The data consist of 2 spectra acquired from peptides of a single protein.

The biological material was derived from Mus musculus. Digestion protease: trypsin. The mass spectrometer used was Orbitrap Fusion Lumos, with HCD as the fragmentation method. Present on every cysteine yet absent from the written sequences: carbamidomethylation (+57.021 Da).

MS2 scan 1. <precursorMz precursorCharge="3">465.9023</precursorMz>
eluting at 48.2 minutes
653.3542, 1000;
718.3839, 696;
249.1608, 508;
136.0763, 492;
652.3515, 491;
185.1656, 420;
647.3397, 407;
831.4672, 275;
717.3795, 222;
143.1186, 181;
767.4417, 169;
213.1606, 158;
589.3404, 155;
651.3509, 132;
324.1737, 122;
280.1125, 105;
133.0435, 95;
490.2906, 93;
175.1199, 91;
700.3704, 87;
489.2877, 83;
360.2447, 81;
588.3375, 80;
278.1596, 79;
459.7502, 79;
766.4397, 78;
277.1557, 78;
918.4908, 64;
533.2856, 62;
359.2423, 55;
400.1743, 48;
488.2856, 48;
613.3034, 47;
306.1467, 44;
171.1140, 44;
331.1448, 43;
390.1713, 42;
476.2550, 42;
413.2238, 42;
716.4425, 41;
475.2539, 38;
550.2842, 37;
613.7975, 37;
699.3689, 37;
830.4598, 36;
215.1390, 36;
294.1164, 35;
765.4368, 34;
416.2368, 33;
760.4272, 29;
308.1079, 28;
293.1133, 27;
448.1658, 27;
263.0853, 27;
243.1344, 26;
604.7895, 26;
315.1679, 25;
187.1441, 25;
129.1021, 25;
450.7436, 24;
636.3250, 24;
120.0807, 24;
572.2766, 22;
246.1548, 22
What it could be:
1. GLCFGTIPHTHR, probability 90%
Annotation: 120.0807 imm(F); 133.0435 imm(C(cam)); 143.1186 a2; 171.1140 b2; 175.1199 y1; 315.1679 y5-H2O^2; 324.1737 y5^2; 331.1448 b3; 413.2238 y3; 450.7436 y8-H2O^2; 459.7502 y8^2; 533.2856 y9^2; 550.2842 y4; 604.7895 y10-NH3^2; 613.3034 y10^2; 647.3397 y5; 760.4272 y6; 918.4908 y8

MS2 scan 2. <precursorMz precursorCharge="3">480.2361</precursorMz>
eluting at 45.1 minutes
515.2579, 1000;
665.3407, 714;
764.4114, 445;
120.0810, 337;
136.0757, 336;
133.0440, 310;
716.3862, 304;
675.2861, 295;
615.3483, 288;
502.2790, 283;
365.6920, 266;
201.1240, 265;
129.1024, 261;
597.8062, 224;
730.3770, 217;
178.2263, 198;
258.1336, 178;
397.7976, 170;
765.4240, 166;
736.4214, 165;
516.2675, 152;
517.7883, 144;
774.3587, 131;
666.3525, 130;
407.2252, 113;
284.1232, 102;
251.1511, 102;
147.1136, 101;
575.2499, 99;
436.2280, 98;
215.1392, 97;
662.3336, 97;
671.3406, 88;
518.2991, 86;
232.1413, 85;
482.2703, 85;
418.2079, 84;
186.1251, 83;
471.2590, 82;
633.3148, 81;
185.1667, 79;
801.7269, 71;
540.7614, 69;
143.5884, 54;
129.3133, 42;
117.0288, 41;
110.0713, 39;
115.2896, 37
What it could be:
1. RTPFYVCPGEGR, probability 99%
Annotation: 120.0810 imm(F); 133.0440 imm(C(cam)); 136.0757 imm(Y); 232.1413 y2; 258.1336 y5^2; 284.1232 internal PGE; 418.2079 y4; 502.2790 b4; 515.2579 y5; 665.3407 b5; 675.2861 y6; 736.4214 a6; 764.4114 b6; 774.3587 y7

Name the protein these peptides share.
DNA segment, Chr 17, human D6S56E 5 (D17H6S56E-5, A0ABJ3HKP8).

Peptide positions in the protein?
RTPFYVCPGEGR (146-157), GLCFGTIPHTHR (381-392).

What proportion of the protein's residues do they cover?
A total of 24 of 621 residues (4%).